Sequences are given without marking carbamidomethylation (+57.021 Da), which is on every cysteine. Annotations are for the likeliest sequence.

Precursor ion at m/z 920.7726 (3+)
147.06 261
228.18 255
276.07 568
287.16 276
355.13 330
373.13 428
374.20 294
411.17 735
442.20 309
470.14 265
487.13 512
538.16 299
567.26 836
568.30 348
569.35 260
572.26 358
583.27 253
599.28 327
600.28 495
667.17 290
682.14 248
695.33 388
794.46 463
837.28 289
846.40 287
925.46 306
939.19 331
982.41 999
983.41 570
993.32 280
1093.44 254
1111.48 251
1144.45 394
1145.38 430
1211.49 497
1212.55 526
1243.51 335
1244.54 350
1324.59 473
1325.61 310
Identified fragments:
147.06	y1+
411.17	y3+
567.26	y5+
695.33	y6+
794.46	y7+
925.46	y8+
982.41	y9+
1211.49	y11+
1324.59	y12+
837.28	b7+
1093.44	y10-NH3+
568.30	y5+ isotope
983.41	y9+ isotope
1325.61	y12+ isotope
Call: GLCDFDEPFQNLLTQGMVQGVTYK
P(correct): 0.90
Formula: C122H186N30O39S2; Monoisotopic mass: 2759.2935 Da; Matched intensity: 43%; Bond coverage: 10 of 23; Organism: Trichodesmium erythraeum; Precursor neutral mass: 2759.296 Da; Residues the ladder does not order: G1-E7, P8-L12, T14-Q15, G20-V21, T22-Y23

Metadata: Organism of origin: Trichodesmium erythraeum IMS101. Conditions of this sample: strain: IMS101. The digestion used trypsin. Spectra from Orbitrap Fusion. The fragment scans are low resolution (about ±0.5 m/z).